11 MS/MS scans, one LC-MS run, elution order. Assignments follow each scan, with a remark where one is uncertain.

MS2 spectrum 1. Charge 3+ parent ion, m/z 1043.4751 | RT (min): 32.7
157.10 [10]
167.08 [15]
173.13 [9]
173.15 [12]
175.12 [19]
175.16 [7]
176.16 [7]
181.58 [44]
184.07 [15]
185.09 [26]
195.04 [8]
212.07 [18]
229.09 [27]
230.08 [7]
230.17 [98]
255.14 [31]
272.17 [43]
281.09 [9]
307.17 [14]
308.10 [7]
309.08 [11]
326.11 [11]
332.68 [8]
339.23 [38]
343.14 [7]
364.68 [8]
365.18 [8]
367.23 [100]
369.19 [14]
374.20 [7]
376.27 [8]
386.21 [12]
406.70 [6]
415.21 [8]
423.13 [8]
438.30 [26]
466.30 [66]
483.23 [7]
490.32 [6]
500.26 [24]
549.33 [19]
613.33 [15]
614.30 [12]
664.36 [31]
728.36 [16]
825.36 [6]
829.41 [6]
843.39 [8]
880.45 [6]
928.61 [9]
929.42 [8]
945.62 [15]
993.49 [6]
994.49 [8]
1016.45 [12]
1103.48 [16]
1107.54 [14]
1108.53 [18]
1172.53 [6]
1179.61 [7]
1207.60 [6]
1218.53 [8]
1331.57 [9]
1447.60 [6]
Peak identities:
- 175.12: y1 +R
- 272.17: y2 +P
- 386.21: y3 +N
- 500.26: y4 +N
- 614.30: y5 +N
- 929.42: y8 +SNN
- 1016.45: y9 +S
- 1103.48: y10 +S
- 1331.57: y12 +NN
- 367.23: b1 +(+229.16)-H
- 466.30: b2 +V
- 613.33: b3 +M(+15.99)
- 307.17: b3^2
- 728.36: b4 +D
- 364.68: b4^2
- 829.41: b5 +T
- 415.21: b5^2
- 1172.53: b8 +NNN(+0.98)
- 255.14: y2-NH3
- 369.19: y3-NH3
- 483.23: y4-NH3
- 825.36: y7-NH3
- 549.33: b3-CH4SO
- 664.36: b4-CH4SO
- 993.49: b7-CH4SO
- 339.23: a1
- 438.30: a2
- 157.10: int(PS-CO)
- 167.08: int(PS-H2O)
- 185.09: int(PS)
- 229.09: int(NN)
- 230.08: int(NN(+0.98))
- 343.14: int(NNN)
- 230.17: whole tag
- 365.18: b4^2 iso1
Call: (+229.16)-HVM(+15.99)DTNNN(+0.98)VPSINNNNSSSNNNNNPR at M+1 (0.35); else (+229.16)-HVM(+15.99)DTNN(+0.98)NVPSINNNNSSSNNNNNPR at M+1 (0.25); else (+229.16)-HVM(+15.99)DTN(+0.98)NNVPSINNNNSSSNNNNNPR at M+1 (0.20)

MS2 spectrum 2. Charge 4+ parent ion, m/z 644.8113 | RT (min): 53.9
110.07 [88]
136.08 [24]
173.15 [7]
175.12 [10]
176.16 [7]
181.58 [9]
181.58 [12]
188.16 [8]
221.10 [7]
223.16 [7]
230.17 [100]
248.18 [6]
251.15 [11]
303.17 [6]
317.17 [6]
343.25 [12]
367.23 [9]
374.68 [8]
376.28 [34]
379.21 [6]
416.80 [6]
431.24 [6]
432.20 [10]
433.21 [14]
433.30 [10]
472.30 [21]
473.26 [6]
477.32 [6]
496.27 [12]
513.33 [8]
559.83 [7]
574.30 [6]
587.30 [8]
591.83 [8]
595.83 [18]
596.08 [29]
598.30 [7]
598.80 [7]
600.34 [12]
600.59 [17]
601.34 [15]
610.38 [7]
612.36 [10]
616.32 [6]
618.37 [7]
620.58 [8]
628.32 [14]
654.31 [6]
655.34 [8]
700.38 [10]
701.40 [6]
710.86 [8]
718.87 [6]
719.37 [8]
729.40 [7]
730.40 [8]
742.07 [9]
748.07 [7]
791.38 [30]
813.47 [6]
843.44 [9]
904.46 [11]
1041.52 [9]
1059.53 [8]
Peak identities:
- 175.12: y1 +R
- 431.24: y3 +QQ
- 343.25: b1 +(+229.16)-L
- 472.30: b2 +E
- 601.34: b3 +E
- 729.40: b4 +Q
- 843.44: b5 +N
- 598.30: b8^2 +NTH
- 718.87: b10^2 +LQ
- 628.32: y5-H3PO4
- 791.38: y6-H3PO4
- 904.46: y7-H3PO4
- 701.40: a4
- 379.21: int(HLQ)
- 110.07: Imm-H
- 136.08: Imm-Y
- 230.17: whole tag
- 598.80: b8^2 iso1
- 719.37: b10^2 iso1
- 730.40: b4 iso1
Call: (+229.16)-LEEQNNTHLQHLYS(+79.97)QQQR at M+1 (0.90)
Theoretical neutral mass: 2574.2179 Da
Residues the ladder does not order: N6-H8, L9-Q10, H11-Q15

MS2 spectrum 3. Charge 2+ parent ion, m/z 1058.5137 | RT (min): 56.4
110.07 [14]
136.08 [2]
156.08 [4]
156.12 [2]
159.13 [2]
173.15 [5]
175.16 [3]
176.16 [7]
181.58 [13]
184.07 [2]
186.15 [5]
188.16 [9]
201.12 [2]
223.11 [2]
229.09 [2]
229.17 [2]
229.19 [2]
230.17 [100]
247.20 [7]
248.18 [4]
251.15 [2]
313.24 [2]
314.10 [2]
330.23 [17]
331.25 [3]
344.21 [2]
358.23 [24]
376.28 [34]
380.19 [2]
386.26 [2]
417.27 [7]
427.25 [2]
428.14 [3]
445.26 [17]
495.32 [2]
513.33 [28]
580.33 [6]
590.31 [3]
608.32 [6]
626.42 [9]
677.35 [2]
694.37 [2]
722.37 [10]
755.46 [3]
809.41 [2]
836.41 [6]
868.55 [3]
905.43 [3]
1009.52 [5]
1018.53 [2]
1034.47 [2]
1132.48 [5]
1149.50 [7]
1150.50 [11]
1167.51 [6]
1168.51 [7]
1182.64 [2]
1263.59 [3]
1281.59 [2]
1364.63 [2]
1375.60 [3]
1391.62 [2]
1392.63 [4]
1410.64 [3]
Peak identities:
- 376.28: y1 +K(+229.16)
- 513.33: y2 +H
- 626.42: y3 +I
- 755.46: y4 +E
- 868.55: y5 +I
- 358.23: b1 +(+229.16)-Q
- 445.26: b2 +S
- 608.32: b3 +Y
- 722.37: b4 +N
- 836.41: b5 +N
- 495.32: y2-H2O
- 427.25: b2-H2O
- 590.31: b3-H2O
- 905.43: b6-H3PO4
- 1034.47: b7-H3PO4
- 1149.50: b8-H3PO4
- 1391.62: b10-H3PO4
- 330.23: a1
- 417.27: a2
- 580.33: a3
- 694.37: a4
- 229.09: int(NN)
- 251.15: int(IH)
- 380.19: int(EIH)
- 110.07: Imm-H
- 136.08: Imm-Y
- 230.17: whole tag
- 1150.50: b8-H3PO4 iso1
- 1392.63: b10-H3PO4 iso1
Call: (+229.16)-QSYNNS(+79.97)EDIEIHK(+229.16) at M+1 (0.99)
Theoretical neutral mass: 2114.0087 Da
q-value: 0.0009
Residues the ladder does not order: S6-D8

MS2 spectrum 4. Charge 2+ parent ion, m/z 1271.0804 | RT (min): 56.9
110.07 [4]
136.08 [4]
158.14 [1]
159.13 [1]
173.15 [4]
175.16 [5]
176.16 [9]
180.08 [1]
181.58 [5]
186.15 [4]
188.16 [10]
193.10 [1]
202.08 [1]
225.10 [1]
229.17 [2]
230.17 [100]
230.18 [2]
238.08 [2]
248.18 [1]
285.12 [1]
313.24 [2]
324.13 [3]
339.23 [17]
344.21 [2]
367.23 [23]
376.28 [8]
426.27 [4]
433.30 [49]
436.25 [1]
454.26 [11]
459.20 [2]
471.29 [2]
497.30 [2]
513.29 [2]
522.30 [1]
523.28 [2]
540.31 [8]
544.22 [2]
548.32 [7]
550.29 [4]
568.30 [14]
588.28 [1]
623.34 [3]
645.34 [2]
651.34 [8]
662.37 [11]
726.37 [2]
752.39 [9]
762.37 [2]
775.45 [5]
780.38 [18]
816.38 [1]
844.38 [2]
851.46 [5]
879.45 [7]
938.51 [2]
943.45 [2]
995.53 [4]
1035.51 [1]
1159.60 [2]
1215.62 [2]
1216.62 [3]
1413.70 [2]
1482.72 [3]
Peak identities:
- 376.28: y1 +K(+229.16)
- 433.30: y2 +G
- 548.32: y3 +D
- 662.37: y4 +N
- 775.45: y5 +I
- 938.51: y6 +Y
- 995.53: y7 +G
- 1215.62: y9 +GY
- 367.23: b1 +(+229.16)-H
- 454.26: b2 +S
- 568.30: b3 +N
- 844.38: b5 +M(+15.99)E
- 943.45: b6 +V
- 645.34: y4-NH3
- 436.25: b2-H2O
- 550.29: b3-H2O
- 651.34: b4-CH4SO
- 780.38: b5-CH4SO
- 879.45: b6-CH4SO
- 339.23: a1
- 426.27: a2
- 540.31: a3
- 816.38: a5
- 202.08: int(SN)
- 110.07: Imm-H
- 136.08: Imm-Y
- 230.17: whole tag
- 1216.62: y9 iso1
Call: (+229.16)-HSNM(+15.99)EVS(+79.97)SQGYGYINDGK(+229.16) at M+1 (0.60); else (+229.16)-HSNM(+15.99)EVSS(+79.97)QGYGYINDGK(+229.16) at M+1 (0.35)

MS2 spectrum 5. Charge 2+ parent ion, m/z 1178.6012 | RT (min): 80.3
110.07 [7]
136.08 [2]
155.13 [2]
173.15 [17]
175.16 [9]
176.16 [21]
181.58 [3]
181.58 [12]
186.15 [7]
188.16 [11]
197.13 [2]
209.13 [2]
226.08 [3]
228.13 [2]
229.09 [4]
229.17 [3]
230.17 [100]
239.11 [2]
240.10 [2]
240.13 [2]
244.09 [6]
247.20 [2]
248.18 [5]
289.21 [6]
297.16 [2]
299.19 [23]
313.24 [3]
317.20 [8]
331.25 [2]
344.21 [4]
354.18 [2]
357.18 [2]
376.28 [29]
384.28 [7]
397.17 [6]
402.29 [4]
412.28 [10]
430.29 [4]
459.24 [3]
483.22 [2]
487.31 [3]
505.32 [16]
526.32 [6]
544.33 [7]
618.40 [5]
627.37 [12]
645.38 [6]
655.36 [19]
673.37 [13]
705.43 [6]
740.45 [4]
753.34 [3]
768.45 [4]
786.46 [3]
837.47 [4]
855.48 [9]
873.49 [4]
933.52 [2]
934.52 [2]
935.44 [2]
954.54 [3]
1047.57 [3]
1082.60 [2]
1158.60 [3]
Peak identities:
- 376.28: y1 +K(+229.16)
- 505.32: y2 +E
- 618.40: y3 +I
- 705.43: y4 +S
- 933.52: y6 +NN
- 1047.57: y7 +N
- 397.17: b1 +(+229.16)-S(+79.97)
- 753.34: b4 +INE
- 487.31: y2-H2O
- 1158.60: y8-NH3
- 412.28: b2-H3PO4
- 526.32: b3-H3PO4
- 655.36: b4-H3PO4
- 768.45: b5-H3PO4
- 855.48: b6-H3PO4
- 935.44: b6-H2O
- 954.54: b7-H3PO4
- 1082.60: b8-H3PO4
- 357.18: int(INE)
- 230.17: whole tag
- 934.52: y6 iso1
Call: (+229.16)-S(+79.97)INEISVQQNNNSIEK(+229.16) at M+1 (0.65); else (+229.16)-SINEIS(+79.97)VQQNNNSIEK(+229.16) at M+1 (0.35)

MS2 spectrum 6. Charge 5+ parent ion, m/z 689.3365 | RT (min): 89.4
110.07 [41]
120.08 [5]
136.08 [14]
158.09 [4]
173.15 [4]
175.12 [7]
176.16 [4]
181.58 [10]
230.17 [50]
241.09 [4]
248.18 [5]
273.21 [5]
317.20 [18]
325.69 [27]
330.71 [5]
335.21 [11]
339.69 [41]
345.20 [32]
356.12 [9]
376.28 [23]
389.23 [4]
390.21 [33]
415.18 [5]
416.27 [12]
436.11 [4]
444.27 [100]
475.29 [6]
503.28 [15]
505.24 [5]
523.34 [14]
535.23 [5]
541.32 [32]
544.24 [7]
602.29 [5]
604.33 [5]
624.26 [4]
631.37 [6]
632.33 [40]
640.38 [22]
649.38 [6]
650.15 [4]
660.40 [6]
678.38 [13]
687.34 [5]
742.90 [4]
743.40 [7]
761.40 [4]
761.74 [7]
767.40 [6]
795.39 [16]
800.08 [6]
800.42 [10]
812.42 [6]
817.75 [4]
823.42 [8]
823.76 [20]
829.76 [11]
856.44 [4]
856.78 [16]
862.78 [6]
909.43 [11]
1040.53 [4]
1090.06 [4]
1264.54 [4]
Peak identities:
- 175.12: y1 +R
- 390.21: y4 +GTG
- 505.24: y5 +D
- 345.20: b1 +(+229.16)-D
- 444.27: b2 +V
- 541.32: b3 +P
- 678.38: b4 +H
- 339.69: b4^2
- 389.23: b5^2 +V
- 158.09: y1-NH3
- 687.34: y7-H3PO4
- 317.20: a1
- 416.27: a2
- 110.07: Imm-H
- 230.17: whole tag
Call: (+229.16)-DVPHVADVDRVNVDEK(+229.16)ES(+79.97)IS(+79.97)LDGTGR at M+2 (0.90)
Theoretical neutral mass: 3439.6428 Da
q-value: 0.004
Residues the ladder does not order: A6-L21, G23-G25

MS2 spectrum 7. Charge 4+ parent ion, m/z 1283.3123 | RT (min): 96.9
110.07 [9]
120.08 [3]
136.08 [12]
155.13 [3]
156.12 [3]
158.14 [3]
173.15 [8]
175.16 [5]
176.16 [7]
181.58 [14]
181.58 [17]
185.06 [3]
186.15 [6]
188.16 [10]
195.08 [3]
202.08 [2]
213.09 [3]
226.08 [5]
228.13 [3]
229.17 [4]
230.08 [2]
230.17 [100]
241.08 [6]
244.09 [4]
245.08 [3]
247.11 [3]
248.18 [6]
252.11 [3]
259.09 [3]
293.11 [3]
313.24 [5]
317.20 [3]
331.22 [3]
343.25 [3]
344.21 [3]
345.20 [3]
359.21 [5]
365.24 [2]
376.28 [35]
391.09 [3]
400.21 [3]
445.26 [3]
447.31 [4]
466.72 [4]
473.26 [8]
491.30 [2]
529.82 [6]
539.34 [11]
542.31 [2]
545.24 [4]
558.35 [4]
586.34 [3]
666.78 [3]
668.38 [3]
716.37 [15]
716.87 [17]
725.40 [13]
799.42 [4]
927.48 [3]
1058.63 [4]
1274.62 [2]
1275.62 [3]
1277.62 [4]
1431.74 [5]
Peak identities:
- 376.28: y1 +K(+229.16)
- 539.34: y2 +Y
- 668.38: y3 +E
- 725.40: y4 +G
- 359.21: b1 +(+229.16)-E
- 473.26: b2 +N
- 586.34: b3 +I
- 1058.63: b5 +K(+229.16)D
- 529.82: b5^2
- 1431.74: b8 +EED
- 716.37: b8^2
- 331.22: a1
- 445.26: a2
- 558.35: a3
- 391.09: int(C(+57.02)DD)
- 136.08: Imm-Y
- 230.17: whole tag
- 716.87: b8^2 iso1
Call: (+229.16)-ENIK(+229.16)DEEDPEAET(+79.97)NDK(+229.16)S(+79.97)NASNNIC(+57.02)DDMYNSN(+0.98)GEYK(+229.16) (0.15); else (+229.16)-ENIK(+229.16)DEEDPEAETNDK(+229.16)SNAS(+79.97)NNIC(+57.02)DDMYNS(+79.97)NGEYK(+229.16) at M+1 (0.10); else (+229.16)-ENIK(+229.16)DEEDPEAETNDK(+229.16)SNASNNIC(+57.02)DDMY(+79.97)NS(+79.97)NGEYK(+229.16) at M+1 (0.10); else (+229.16)-ENIK(+229.16)DEEDPEAETNDK(+229.16)S(+79.97)NASNNIC(+57.02)DDMYNS(+79.97)NGEYK(+229.16) at M+1 (0.10)

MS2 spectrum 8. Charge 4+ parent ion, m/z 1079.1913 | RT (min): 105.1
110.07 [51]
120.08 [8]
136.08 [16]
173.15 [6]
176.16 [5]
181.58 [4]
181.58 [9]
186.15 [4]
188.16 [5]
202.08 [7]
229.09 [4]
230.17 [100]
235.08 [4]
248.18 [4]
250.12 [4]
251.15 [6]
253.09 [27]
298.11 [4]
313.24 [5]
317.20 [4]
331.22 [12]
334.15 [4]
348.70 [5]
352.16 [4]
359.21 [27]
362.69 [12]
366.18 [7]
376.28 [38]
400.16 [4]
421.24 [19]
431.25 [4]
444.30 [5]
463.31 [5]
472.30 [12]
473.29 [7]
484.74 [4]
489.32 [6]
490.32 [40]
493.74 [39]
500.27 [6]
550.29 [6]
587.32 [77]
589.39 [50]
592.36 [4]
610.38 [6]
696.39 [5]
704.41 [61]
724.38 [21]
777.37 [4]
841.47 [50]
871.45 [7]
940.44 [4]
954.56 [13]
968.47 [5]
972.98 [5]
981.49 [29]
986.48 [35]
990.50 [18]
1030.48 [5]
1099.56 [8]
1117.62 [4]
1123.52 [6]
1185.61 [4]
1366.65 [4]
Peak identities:
- 376.28: y1 +K(+229.16)
- 490.32: y2 +N
- 589.39: y3 +V
- 704.41: y4 +D
- 841.47: y5 +H
- 421.24: y5^2
- 954.56: y6 +I
- 1117.62: y7 +Y
- 359.21: b1 +(+229.16)-E
- 472.30: b2 +I
- 587.32: b3 +D
- 724.38: b4 +H
- 362.69: b4^2
- 871.45: b5 +F
- 986.48: b6 +D
- 493.74: b6^2
- 1099.56: b7 +L
- 550.29: b7^2
- 473.29: y2-NH3
- 968.47: b6-H2O
- 484.74: b6-H2O^2
- 331.22: a1
- 444.30: a2
- 696.39: a4
- 229.09: int(NN)
- 251.15: int(IH)
- 253.09: int(DH)
- 352.16: int(HDV)
- 366.18: int(IDH)
- 400.16: int(DHF)
- 110.07: Imm-H
- 120.08: Imm-F
- 136.08: Imm-Y
- 230.17: whole tag
Call: (+229.16)-EIDHFDLS(+79.97)TDS(+79.97)RNQNS(+79.97)NNMNS(+79.97)NNYIHDVNK(+229.16) (0.20); else (+229.16)-EIDHFDLS(+79.97)T(+79.97)DS(+79.97)RNQNS(+79.97)NNMNSNNYIHDVNK(+229.16) (0.15); else (+229.16)-EIDHFDLS(+79.97)T(+79.97)DS(+79.97)RNQNSNNMNS(+79.97)NNYIHDVNK(+229.16) (0.15); else (+229.16)-EIDHFDLS(+79.97)T(+79.97)DSRNQNS(+79.97)NNMNS(+79.97)NNYIHDVNK(+229.16) (0.15)

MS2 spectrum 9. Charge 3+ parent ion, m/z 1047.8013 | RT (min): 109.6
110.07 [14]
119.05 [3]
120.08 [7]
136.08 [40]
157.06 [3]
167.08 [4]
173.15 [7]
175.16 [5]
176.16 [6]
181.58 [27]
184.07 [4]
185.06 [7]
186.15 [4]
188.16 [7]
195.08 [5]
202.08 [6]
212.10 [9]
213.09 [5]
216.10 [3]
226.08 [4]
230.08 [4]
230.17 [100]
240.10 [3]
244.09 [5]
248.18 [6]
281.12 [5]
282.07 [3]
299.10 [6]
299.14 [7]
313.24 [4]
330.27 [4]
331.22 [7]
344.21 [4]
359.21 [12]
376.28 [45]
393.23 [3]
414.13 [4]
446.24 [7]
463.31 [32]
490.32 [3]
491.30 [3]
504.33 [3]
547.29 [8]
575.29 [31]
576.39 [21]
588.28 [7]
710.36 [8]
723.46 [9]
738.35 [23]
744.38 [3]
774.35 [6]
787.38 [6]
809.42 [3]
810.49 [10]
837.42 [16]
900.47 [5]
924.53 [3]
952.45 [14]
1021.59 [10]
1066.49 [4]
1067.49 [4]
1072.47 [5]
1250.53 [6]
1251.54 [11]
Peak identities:
- 376.28: y1 +K(+229.16)
- 463.31: y2 +S
- 576.39: y3 +L
- 723.46: y4 +F
- 810.49: y5 +S
- 924.53: y6 +N
- 1021.59: y7 +P
- 359.21: b1 +(+229.16)-E
- 446.24: b2 +S
- 575.29: b3 +E
- 738.35: b4 +Y
- 837.42: b5 +V
- 952.45: b6 +D
- 1066.49: b7 +N
- 1250.53: b9-H3PO4
- 331.22: a1
- 547.29: a3
- 710.36: a4
- 809.42: a5
- 184.07: int(SN-H2O)
- 202.08: int(SN)
- 212.10: int(NP)
- 216.10: int(NE-CO)
- 226.08: int(NE-H2O)
- 230.08: int(DN)
- 244.09: int(NE)
- 281.12: int(PNS-H2O)
- 299.14: int(PNS)
- 120.08: Imm-F
- 136.08: Imm-Y
- 230.17: whole tag
- 1067.49: b7 iso1
- 1251.54: b9-H3PO4 iso1
Call: (+229.16)-ESEYVDNS(+79.97)DYYSNENPNSFLSK(+229.16) at M+2 (0.45); else (+229.16)-ESEYVDNSDYYS(+79.97)NENPNSFLSK(+229.16) at M+2 (0.20); else (+229.16)-ESEYVDNSDY(+79.97)YSNENPNSFLSK(+229.16) at M+2 (0.15); else (+229.16)-ESEYVDNSDYY(+79.97)SNENPNSFLSK(+229.16) at M+2 (0.15)

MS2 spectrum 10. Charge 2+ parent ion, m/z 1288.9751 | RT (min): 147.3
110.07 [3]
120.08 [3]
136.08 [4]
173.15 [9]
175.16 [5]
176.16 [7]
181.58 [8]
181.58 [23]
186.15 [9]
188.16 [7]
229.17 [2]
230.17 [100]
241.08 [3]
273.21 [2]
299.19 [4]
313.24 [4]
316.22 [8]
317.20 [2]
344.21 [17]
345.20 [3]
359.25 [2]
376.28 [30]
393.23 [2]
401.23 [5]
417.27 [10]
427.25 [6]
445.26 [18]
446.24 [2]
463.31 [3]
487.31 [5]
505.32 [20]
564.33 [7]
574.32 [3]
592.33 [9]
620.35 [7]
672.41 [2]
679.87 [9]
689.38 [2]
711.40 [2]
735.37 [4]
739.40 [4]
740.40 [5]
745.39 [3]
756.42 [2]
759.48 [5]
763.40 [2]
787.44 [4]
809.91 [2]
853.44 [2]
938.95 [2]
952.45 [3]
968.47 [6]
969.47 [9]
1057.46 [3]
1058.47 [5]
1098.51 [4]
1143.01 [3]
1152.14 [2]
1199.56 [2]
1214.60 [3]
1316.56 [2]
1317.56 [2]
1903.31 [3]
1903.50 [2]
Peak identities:
- 376.28: y1 +K(+229.16)
- 505.32: y2 +E
- 620.35: y3 +D
- 735.37: y4 +D
- 344.21: b1 +(+229.16)-N
- 445.26: b2 +T
- 592.33: b3 +F
- 739.40: b4 +F
- 853.44: b5 +N
- 968.47: b6 +D
- 359.25: y1-NH3
- 487.31: y2-H2O
- 427.25: b2-H2O
- 574.32: b3-H2O
- 316.22: a1
- 417.27: a2
- 564.33: a3
- 711.40: a4
- 120.08: Imm-F
- 230.17: whole tag
Call: (+229.16)-NTFFNDEES(+79.97)S(+79.97)S(+79.97)DDDEK(+229.16) (0.90)
Theoretical neutral mass: 2575.9324 Da
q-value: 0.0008
Residues the ladder does not order: E7-D12

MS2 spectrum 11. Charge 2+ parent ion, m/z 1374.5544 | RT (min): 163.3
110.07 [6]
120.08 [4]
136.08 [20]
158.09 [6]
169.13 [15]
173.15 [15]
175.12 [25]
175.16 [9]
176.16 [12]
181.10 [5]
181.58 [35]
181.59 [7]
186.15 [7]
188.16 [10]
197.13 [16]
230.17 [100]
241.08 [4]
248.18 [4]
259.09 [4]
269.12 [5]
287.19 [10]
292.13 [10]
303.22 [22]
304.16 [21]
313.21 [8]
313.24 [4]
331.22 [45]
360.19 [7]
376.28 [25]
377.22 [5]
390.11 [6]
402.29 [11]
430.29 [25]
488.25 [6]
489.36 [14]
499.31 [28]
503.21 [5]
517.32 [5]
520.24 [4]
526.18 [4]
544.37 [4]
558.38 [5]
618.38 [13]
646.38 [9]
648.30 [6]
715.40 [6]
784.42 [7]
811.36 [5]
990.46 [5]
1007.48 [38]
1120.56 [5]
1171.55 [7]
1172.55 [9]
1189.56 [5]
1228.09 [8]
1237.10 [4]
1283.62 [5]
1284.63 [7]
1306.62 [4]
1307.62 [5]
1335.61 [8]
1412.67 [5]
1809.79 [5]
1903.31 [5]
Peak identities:
- 175.12: y1 +R
- 304.16: y2 +E
- 520.24: y4 +SE
- 648.30: y5 +Q
- 811.36: y6 +Y
- 1007.48: y8 +PV
- 1120.56: y9 +I
- 1283.62: y10 +Y
- 1412.67: y11 +E
- 331.22: b1 +(+229.16)-T
- 430.29: b2 +V
- 158.09: y1-NH3
- 503.21: y4-NH3
- 990.46: y8-NH3
- 499.31: b3-H3PO4
- 646.38: b4-H3PO4
- 303.22: a1
- 402.29: a2
- 360.19: int(PVY)
- 488.25: int(PVYQ)
- 120.08: Imm-F
- 136.08: Imm-Y
- 230.17: whole tag
- 1284.63: y10 iso1
Call: (+229.16)-TVS(+79.97)FS(+79.97)S(+79.97)EEEYIPVYQSEER (0.80)

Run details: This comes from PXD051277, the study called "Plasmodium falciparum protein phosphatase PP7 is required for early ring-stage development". This one is from Plasmodium falciparum 3D7. Recorded for this sample: strain: 3D7 DiCre PP7-HA:loxP; material: schizonts (saponin-lysed parasite pellet); medium: RPMI 1640 with Albumax II in human erythrocytes; extract: SMOAC phosphopeptide enrichment, basic reversed-phase fractionation; tmt channels: vehicle (DMSO) vs rapamycin-induced PP7 disruption, 5 each; fraction: fraction 4. The protein sample was treated with trypsin for digestion. Data were collected with HCD fragmentation on Orbitrap Eclipse.